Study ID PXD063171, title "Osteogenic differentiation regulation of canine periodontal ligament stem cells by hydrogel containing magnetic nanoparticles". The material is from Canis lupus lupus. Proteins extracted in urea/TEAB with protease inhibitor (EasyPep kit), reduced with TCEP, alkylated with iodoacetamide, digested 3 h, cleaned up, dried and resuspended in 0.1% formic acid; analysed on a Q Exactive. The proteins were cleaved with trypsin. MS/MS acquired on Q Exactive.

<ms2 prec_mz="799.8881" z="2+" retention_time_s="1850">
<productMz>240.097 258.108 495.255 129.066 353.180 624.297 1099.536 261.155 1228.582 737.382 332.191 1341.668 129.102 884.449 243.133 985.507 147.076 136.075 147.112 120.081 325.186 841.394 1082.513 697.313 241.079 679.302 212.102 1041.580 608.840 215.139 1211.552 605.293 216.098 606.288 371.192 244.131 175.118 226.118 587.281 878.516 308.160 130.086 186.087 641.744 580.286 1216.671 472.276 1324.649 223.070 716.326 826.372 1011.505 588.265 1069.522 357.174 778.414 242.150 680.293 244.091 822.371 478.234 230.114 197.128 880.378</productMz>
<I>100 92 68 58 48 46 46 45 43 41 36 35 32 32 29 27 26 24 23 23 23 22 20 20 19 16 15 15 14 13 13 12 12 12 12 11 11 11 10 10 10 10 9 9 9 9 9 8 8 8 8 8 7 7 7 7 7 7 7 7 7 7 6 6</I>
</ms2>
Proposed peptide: EQLENTFLEYANK
Posterior probability: 99%
Theoretical neutral mass: 1597.7624 Da
Mass error: -0.5 ppm
Explained intensity: 71%
Cleavages seen: 10 of 12
From protein: Calcium homeostasis modulator family member 5 (CALHM5, A0A8C0PW10)
Species: Canis lupus
Stretches of unproven order: E1-Q2, N5-T6
Peak identities: y1 147.112, y2 261.155, y3 332.191, y4 495.255, y5 624.297, y6 737.382, y7 884.449, y9 1099.536, y10 1228.582, y11 1341.668, b2 258.108, b3 371.192, y1-H2O 129.102, y1-NH3 130.086, y2-NH3 244.131, y4-NH3 478.234, y5-H2O 606.288, y9-NH3 1082.513, y10-NH3 1211.552, y11-NH3 1324.649, b2-H2O 240.097, b2-NH3 241.079, b3-H2O 353.180, b6-H2O 697.313, a2 230.114, internal-AN 186.087, internal-LE-CO 215.139, internal-NT 216.098, internal-QL 242.150, internal-LE 243.133, internal-EN 244.091, internal-LEN 357.174, immonium F 120.081, immonium Y 136.075